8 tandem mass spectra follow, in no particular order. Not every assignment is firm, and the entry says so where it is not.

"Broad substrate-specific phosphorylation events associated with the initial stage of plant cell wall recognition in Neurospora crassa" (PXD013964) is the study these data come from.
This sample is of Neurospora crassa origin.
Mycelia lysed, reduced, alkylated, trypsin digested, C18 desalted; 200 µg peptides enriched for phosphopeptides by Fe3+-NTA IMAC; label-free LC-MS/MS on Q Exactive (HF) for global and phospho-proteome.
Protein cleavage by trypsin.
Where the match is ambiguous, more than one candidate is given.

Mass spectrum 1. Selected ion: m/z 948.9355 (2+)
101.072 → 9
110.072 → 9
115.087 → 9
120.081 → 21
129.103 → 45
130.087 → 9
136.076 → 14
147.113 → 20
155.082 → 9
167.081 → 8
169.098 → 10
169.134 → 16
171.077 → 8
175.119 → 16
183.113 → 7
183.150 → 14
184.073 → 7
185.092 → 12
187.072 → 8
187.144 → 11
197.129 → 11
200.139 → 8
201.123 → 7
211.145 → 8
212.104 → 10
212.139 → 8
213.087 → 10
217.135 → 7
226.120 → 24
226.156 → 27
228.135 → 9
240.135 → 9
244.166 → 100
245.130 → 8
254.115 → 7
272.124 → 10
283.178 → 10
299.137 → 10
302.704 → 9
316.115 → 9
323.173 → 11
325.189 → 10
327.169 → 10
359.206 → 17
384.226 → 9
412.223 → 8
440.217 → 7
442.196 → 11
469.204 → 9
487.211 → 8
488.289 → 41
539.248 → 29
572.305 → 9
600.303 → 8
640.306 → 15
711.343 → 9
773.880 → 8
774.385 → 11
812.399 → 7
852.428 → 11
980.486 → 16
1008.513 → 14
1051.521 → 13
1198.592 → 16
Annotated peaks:
147.113  y1
244.166  y2
488.289  y4
852.428  y8
980.486  y10
1051.521  y11
1198.592  y12
129.103  y1-H2O
130.087  y1-NH3
226.156  y2-H2O
171.077  b2-H2O
272.124  b3-H2O
487.211  b6-H3PO4
600.303  b7-H3PO4
120.081  imm. F
136.076  imm. Y
Top candidate: TSTAS[Phospho]GIFAGAGSGYPFPK selected as M+1 (confidence 0.30) / TS[Phospho]TASGIFAGAGSGYPFPK selected as M+1 (confidence 0.30) / T[Phospho]STASGIFAGAGSGYPFPK selected as M+1 (confidence 0.15) / TST[Phospho]ASGIFAGAGSGYPFPK selected as M+1 (confidence 0.15)
Positional isomers that this scan does not fully resolve.

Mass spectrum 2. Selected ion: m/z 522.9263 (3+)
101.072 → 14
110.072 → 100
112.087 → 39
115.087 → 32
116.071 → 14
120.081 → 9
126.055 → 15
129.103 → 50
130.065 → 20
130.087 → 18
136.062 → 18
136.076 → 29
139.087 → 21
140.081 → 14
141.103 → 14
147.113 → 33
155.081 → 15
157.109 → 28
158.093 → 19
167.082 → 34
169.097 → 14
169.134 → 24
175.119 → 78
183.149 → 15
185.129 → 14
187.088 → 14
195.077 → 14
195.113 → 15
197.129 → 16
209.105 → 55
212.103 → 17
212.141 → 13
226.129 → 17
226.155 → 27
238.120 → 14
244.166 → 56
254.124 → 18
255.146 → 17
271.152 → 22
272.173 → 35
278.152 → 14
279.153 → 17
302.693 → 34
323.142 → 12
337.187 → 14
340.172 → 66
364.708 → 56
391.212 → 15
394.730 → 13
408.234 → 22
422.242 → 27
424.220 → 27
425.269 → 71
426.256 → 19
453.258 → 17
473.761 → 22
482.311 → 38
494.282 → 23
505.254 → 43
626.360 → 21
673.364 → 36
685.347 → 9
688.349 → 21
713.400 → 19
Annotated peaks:
175.119  y1
272.173  y2
482.311  y4
626.360  y6
713.400  y7
195.113  b2
422.242  b4
157.109  y1-H2O
158.093  y1-NH3
255.146  y2-NH3
101.072  imm. Q
112.087  imm. R-NH3
Top candidate: PPVQPAS[Phospho]PSGSPLPR (confidence 0.98)

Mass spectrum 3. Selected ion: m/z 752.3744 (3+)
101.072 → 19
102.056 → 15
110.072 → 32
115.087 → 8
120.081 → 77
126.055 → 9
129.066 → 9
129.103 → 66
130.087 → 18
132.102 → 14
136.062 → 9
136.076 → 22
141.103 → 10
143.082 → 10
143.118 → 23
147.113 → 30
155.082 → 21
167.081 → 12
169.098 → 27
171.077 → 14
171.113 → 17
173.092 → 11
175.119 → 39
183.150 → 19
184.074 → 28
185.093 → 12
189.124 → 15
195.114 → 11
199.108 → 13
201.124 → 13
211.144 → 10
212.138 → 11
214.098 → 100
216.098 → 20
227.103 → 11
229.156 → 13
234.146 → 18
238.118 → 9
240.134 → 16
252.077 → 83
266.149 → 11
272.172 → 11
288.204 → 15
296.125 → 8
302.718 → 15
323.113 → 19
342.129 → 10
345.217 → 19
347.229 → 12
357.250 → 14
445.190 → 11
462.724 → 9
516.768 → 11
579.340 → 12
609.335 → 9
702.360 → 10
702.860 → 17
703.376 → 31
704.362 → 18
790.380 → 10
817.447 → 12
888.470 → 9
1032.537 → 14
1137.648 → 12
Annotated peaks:
175.119  y1
288.204  y2
704.362  y6
817.447  y7
888.470  y8
143.082  b2
790.380  b9-H3PO4
115.087  a2
102.056  imm. E
Top candidate: AASPEPS[Phospho]PAPPAIVALSAEEIR selected as M+2 (confidence 0.40) / AAS[Phospho]PEPSPAPPAIVALSAEEIR selected as M+2 (confidence 0.30)
Positional isomers that this scan does not fully resolve.

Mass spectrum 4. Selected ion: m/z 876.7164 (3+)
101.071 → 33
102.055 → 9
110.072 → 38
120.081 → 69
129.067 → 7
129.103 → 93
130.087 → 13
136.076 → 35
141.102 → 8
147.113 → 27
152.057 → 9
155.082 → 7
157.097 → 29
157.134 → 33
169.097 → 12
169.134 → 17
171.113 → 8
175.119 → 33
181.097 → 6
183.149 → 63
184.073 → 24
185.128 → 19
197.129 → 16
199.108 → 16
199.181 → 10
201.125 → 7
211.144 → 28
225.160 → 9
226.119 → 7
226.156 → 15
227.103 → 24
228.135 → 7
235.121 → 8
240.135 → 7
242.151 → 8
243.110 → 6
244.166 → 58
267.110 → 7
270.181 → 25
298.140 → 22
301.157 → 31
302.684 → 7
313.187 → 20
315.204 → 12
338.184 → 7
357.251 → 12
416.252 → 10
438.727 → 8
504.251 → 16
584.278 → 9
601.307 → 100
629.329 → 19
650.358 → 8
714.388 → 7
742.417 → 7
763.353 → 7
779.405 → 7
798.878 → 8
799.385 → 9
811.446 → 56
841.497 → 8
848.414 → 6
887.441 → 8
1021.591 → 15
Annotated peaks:
147.113  y1
244.166  y2
315.204  y3
416.252  y4
650.358  y6
779.405  y7
438.727  y8^2
157.097  b2
270.181  b3
887.441  b8
130.087  y1-NH3
226.156  y2-H2O
129.103  a2
298.140  internal PEA
102.055  imm. E
110.072  imm. H
120.081  imm. F
136.076  imm. Y
Top candidate: GVLLDDHHYFS[Phospho]EEEPEAYTAPK selected as M+1 (confidence 0.65) / GVLLDDHHY[Phospho]FSEEEPEAYTAPK selected as M+1 (confidence 0.25)
Positional isomers that this scan does not fully resolve.

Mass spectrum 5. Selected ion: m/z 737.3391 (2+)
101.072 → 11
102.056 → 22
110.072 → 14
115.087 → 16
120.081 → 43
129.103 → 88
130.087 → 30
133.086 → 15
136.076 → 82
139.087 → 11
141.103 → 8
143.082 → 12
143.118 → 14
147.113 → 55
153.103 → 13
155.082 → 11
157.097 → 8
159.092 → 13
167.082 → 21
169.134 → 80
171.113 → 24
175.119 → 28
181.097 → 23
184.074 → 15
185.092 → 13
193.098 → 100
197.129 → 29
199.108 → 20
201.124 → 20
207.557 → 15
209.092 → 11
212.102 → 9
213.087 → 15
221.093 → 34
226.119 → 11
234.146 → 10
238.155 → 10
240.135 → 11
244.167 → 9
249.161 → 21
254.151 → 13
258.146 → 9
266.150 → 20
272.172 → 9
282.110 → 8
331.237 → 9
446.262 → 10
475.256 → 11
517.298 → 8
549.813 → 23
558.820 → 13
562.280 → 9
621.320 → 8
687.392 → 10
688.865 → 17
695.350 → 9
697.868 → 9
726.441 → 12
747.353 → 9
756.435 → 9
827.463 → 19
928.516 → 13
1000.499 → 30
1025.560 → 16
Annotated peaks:
147.113  y1
331.237  y3
446.262  y4
517.298  y5
562.280  y11^2
221.093  b2
129.103  y1-H2O
130.087  y1-NH3
756.435  y8-H3PO4
827.463  y9-H3PO4
928.516  y10-H3PO4
1025.560  y11-H3PO4
193.098  a2
102.056  imm. E
136.076  imm. Y
Top candidate: GYEPTAS[Phospho]GLADALK selected as M+1 (confidence 0.95) / GYEPT[Phospho]ASGLADALK selected as M+1 (confidence 0.05)
Positional isomers that this scan does not fully resolve.

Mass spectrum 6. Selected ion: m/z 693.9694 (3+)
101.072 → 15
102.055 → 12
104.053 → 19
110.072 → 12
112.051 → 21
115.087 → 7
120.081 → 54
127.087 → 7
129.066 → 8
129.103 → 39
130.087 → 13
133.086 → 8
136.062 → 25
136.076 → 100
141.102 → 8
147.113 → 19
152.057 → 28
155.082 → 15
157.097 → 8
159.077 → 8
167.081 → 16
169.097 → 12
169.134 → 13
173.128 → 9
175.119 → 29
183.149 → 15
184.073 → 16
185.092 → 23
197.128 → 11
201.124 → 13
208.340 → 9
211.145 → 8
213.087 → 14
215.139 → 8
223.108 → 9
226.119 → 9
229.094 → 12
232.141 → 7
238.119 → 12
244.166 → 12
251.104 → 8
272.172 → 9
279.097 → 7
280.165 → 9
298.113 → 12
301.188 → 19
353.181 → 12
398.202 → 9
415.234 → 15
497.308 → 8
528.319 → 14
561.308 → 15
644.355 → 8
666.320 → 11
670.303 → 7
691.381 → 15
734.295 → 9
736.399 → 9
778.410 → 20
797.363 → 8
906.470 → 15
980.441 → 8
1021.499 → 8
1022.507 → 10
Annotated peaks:
147.113  y1
244.166  y2
301.188  y3
415.234  y4
528.319  y5
691.381  y6
778.410  y7
906.470  y9
1021.499  y10
229.094  b2
129.103  y1-H2O
130.087  y1-NH3
398.202  y4-NH3
298.113  b3-H2O
666.320  b7-H3PO4
797.363  b8-H3PO4
104.053  imm. M
136.076  imm. Y
1022.507  y10+i
Top candidate: NNSIT[Phospho]PGMYDGASYLNGPK selected as M+1 (confidence 0.75) / NNS[Phospho]ITPGMYDGASYLNGPK selected as M+1 (confidence 0.25)
Positional isomers that this scan does not fully resolve.

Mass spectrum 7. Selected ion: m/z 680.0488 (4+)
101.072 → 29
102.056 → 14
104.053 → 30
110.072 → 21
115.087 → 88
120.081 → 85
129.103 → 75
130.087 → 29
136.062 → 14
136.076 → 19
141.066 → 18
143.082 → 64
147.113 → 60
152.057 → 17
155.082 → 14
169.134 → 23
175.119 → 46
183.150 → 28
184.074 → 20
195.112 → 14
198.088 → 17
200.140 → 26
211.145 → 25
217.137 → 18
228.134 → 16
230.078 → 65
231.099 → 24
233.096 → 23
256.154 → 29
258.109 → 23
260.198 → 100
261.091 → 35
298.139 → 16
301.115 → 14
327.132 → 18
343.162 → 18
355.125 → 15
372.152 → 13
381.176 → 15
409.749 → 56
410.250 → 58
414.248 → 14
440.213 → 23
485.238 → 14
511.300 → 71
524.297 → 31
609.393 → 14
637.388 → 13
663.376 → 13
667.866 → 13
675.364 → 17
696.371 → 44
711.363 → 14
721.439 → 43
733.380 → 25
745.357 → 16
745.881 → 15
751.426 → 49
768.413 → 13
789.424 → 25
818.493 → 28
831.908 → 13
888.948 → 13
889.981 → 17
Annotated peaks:
147.113  y1
260.198  y2
143.082  b2
258.109  b3
372.152  b4
485.238  b5
129.103  y1-H2O
130.087  y1-NH3
733.380  y13-H3PO4^2
355.125  b4-NH3
115.087  a2
301.115  internal ADN
343.162  internal DNL
102.056  imm. E
104.053  imm. M
110.072  imm. H
Top candidate: AADNLMELNT[Phospho]PRTS[Phospho]GEHSKEDIK selected as M+1 (confidence 0.35) / AADNLMELNT[Phospho]PRTSGEHS[Phospho]KEDIK selected as M+1 (confidence 0.25) / AADNLMELNT[Phospho]PRT[Phospho]SGEHSKEDIK selected as M+1 (confidence 0.20) / AADNLMELNTPRTS[Phospho]GEHS[Phospho]KEDIK selected as M+1 (confidence 0.05)
Positional isomers that this scan does not fully resolve.

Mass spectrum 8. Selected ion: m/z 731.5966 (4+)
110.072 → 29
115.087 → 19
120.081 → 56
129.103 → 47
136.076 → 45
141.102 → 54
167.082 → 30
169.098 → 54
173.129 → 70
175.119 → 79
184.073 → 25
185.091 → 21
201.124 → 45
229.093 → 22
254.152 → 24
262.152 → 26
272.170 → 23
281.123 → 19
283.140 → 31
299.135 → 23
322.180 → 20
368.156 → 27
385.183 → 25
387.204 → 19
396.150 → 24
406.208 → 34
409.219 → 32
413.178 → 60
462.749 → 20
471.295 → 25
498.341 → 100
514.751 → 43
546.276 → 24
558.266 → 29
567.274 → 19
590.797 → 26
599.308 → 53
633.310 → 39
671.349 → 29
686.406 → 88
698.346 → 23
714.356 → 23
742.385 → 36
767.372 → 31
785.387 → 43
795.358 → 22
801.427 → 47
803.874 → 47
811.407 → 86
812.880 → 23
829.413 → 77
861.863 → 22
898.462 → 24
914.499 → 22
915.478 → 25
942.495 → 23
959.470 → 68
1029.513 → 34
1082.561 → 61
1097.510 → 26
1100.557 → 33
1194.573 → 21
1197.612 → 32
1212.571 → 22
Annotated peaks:
175.119  y1
262.152  y2
409.219  y3
546.276  y4
633.310  y5
959.470  y8
861.863  y15^2
558.266  b5
671.349  b6
742.385  b7
829.413  b8
942.495  b9
1100.557  b11
898.462  b18^2
514.751  y9-H3PO4^2
1212.571  y11-H3PO4
812.880  y15-H3PO4^2
811.407  b8-H2O
406.208  b8-H2O^2
462.749  b9-H2O^2
1082.561  b11-H2O
801.427  a8
914.499  a9
281.123  internal PSN-H2O
299.135  internal PSN
413.178  internal PSNN
110.072  imm. H
120.081  imm. F
Top candidate: ERGNTLASIASVPSNNPSS[Phospho]PTQSHFSR selected as M+2 (confidence 0.90)